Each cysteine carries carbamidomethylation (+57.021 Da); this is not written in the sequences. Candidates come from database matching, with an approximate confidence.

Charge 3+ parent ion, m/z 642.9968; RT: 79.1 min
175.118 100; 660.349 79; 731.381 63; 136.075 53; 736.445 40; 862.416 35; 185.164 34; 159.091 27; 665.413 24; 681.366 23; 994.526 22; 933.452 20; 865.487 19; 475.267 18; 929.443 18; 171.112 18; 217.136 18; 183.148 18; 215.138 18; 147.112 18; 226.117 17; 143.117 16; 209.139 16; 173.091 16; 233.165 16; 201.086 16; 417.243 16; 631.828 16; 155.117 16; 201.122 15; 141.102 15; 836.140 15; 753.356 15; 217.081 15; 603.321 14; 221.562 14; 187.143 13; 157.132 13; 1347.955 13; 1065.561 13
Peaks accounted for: 175.12 = y1 | 417.24 = y3 | 603.32 = y4 | 660.35 = y5 | 731.38 = y6 | 862.42 = y7 | 933.45 = y8 | 665.41 = b6 | 736.45 = b7 | 865.49 = b8 | 994.53 = b9 | 1065.56 = b10 | 173.09 = int. AE-CO | 201.09 = int. AE | 159.09 = immonium W
Putative IDs:
* LNRAPLAEEAMAGWLER	confident
Calculated monoisotopic mass: 1925.9782 Da
Precursor error: -5.0 ppm
Explained intensity: 52%
Backbone bonds with an ion: 10 of 16
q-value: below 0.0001
Species: Nitrospira moscoviensis
Observed mass: 1925.969 Da

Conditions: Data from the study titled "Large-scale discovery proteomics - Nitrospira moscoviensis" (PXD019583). organism=Nitrospira moscoviensis. The sample: run type: fraction series; strain: M-1; genome: NZ_CP011801.1; material: cells; medium: NOB mineral salts medium with nitrite; setting: membrane bioreactor, steady state; extract: soluble protein fraction, high pH reversed-phase fractionated; fraction: high pH fraction 6. The protease here was trypsin. Recorded on Q Exactive.